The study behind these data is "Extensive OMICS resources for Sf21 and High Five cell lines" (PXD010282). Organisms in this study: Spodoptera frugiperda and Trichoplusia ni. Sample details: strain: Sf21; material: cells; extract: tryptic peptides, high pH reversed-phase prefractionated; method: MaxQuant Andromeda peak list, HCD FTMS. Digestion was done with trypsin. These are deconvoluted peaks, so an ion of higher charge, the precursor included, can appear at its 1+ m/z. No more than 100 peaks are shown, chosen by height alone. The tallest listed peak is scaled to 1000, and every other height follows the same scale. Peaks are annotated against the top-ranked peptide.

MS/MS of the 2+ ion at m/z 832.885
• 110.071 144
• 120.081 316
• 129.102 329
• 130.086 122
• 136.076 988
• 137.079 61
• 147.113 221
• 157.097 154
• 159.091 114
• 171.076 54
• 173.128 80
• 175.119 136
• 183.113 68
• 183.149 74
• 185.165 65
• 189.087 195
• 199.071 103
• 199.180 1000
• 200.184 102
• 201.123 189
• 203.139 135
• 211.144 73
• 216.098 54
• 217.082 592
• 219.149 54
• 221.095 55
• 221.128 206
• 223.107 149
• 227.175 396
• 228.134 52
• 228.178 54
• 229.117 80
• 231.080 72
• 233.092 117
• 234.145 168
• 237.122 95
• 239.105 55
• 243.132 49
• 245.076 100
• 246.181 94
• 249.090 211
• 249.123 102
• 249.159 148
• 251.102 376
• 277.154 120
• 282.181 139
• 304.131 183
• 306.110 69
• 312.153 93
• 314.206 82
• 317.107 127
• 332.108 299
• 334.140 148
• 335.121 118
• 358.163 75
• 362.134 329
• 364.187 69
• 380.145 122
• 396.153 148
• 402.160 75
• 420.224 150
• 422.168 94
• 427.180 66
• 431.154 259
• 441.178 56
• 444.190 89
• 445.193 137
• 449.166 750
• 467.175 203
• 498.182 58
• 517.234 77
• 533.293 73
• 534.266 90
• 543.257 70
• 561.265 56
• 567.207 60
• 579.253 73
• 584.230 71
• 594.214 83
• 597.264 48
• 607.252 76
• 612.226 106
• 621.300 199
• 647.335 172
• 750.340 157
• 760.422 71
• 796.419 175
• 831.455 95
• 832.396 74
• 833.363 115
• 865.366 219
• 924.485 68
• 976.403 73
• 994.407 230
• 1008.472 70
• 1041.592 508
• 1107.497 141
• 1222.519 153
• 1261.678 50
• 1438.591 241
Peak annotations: 147.113 -> y1, 234.145 -> y2, 420.224 -> y3, 534.266 -> y4, 621.300 -> y5, 750.340 -> y6, 865.366 -> y7, 994.407 -> y8, 1107.497 -> y9, 1222.519 -> y10, 1438.591 -> y12, 227.175 -> b2, 314.206 -> b3, 129.102 -> y1-H2O, 130.086 -> y1-NH3, 517.234 -> y4-NH3, 976.403 -> y8-H2O, 199.180 -> a2, 332.108 -> internal-SED, 358.163 -> internal-EDL, 445.193 -> internal-LSED, 159.091 -> imm W, 200.184 -> a2+i, 228.178 -> b2+i
Peptide: ILSEDLEDESNWSK (almost certain, 99%)
PTMs: none | Intensity explained: 31% | Bonds covered: 12 of 13 | Order not shown by the fragments: none